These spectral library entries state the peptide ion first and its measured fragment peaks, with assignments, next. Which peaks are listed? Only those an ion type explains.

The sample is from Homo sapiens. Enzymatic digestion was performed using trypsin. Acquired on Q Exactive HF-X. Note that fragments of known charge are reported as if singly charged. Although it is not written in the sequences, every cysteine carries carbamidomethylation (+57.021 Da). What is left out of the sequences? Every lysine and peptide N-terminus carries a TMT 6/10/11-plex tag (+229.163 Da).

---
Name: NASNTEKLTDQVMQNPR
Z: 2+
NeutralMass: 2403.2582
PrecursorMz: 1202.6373
m_z: [112.09,175.12,230.17,255.15,272.17,316.22,344.21,369.19,386.22,387.26,415.25,474.29,502.28,514.27,588.33,616.33,645.32,689.38,717.37,744.38,818.42,846.42,855.42,872.44,987.47,1088.52,1316.76,1417.81,1514.82,1532.84,1558.86,1632.90,1660.89,1687.90,1731.97,1759.96,1788.95,1891.00,1990.03,2019.06,2061.07,2116.08,2133.11,2404.27]
h: [2,4,24,9,14,3,13,6,4,6,8,1,5,4,1,6,4,1,3,3,1,5,3,39,4,6,4,1,2,23,8,2,9,3,2,8,2,5,2,5,3,2,7,100]
annotation: ["imm(R-NH3)","y1","intact tag","y2-NH3","y2","a1","b1","y3-NH3","y3","a2","b2","a3","b3","y4","a4","b4","y5","a5","b5","y6","a6","b6","y7-NH3","y7","y8","y9","b8","b9","b10-H2O","b10","y11","a11","b11","y12","a12","b12","y13","b13","y15","b14","y16","b15-NH3","b15","parent"]
Estimated probability: 0.99

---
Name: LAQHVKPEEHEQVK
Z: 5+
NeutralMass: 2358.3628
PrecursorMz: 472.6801
m_z: [101.07,102.06,110.07,230.17,343.26,356.15,376.28,414.29,457.33,475.35,514.36,542.35,586.38,603.40,651.42,662.38,679.41,778.48,869.51,1135.74,1224.64,1462.88,1490.88,1581.91,1599.94,1627.94]
h: [6,7,100,79,12,5,41,18,5,19,5,39,7,11,9,4,23,5,5,25,6,10,16,6,7,4]
annotation: ["imm(Q)","imm(E)","imm(H)","intact tag","b1","internal PEE","y1","b2","y2-H2O","y2","a3","b3","y3-NH3","y3","a4","b4-NH3","b4","b5","y5","b6","y8","a9","b9","y9","a10","b10"]
Estimated probability: 0.99